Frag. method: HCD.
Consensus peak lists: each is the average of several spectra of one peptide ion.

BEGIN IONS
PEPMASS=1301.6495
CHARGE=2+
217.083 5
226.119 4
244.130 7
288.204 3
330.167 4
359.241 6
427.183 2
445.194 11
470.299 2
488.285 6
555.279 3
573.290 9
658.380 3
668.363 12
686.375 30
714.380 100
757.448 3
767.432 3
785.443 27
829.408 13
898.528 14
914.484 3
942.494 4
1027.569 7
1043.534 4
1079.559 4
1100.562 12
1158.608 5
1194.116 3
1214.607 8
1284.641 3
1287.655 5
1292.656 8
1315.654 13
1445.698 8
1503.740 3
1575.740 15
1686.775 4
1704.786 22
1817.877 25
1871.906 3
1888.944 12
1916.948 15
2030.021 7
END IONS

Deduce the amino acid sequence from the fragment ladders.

Precursor at m/z 1301.6495 and 2+, hence neutral mass 2601.284 Da.

The y ions, taken from the C-terminus, build up from water plus a proton (19.018):
y2 288.204: +269.186 = a gap that could be L/I + R
y3 359.241: +71.037 = A
y4 488.285: +129.044 = E
y6 714.380: +226.095 = a gap that could be E + P
y7 829.408: +115.028 = D
y8 942.494: +113.086 = L/I
y9 1043.534: +101.040 = T
y10 1100.562: +57.028 = G
y11 1214.607: +114.045 = N
y12 1315.654: +101.047 = T
y14 1575.740: +260.086 = a gap that could be E + M
y15 1704.786: +129.046 = E
y16 1817.877: +113.091 = L/I
y17 1916.948: +99.071 = V
y18 2030.021: +113.073 = L/I
What is left from the last y ion to MH+: 572.27 = a gap, left open

The b ions, taken from the N-terminus, build up from a proton (1.007):
b2 217.083: +216.076 = a gap that could be C + L/I, or D + T, or E + S
b3 330.167: +113.084 = L/I
b4 445.194: +115.027 = D
b5 573.290: +128.096 = K
b6 686.375: +113.085 = L/I
b7 785.443: +99.068 = V
b8 898.528: +113.085 = L/I
b9 1027.569: +129.041 = E
b10 1158.608: +131.039 = M
b11 1287.655: +129.047 = E

Partial sequence: <216.076>LDKLVLEMETNGTLD<226.095>EA<269.186>. Any L could be I.

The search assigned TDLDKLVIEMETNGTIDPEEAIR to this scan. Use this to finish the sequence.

216.076: TD, 216.075 by calculation
226.095: PE, 226.095 by calculation
269.186: IR, 269.185 by calculation
Calculated mass 2601.284 Da; observed 2601.284 Da.

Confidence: confident, 99%
Ion assignments: 288.204 -> y2; 359.241 -> y3; 488.285 -> y4; 714.380 -> y6; 829.408 -> y7; 942.494 -> y8; 1043.534 -> y9; 1100.562 -> y10; 1214.607 -> y11; 1315.654 -> y12; 1575.740 -> y14; 1704.786 -> y15; 1817.877 -> y16; 1916.948 -> y17; 2030.021 -> y18; 1079.559 -> y19²⁺; 217.083 -> b2; 330.167 -> b3; 445.194 -> b4; 573.290 -> b5; 686.375 -> b6; 785.443 -> b7; 898.528 -> b8; 1027.569 -> b9; 1158.608 -> b10; 1287.655 -> b11; 1686.775 -> y15-H2O; 427.183 -> b4-H2O; 555.279 -> b5-H2O; 668.363 -> b6-H2O; 767.432 -> b7-H2O; 1871.906 -> b17-NH3; 658.380 -> a6; 757.448 -> a7; 1292.656 -> p-H2O²⁺; 244.130 -> int DK; 470.299 -> int LDKL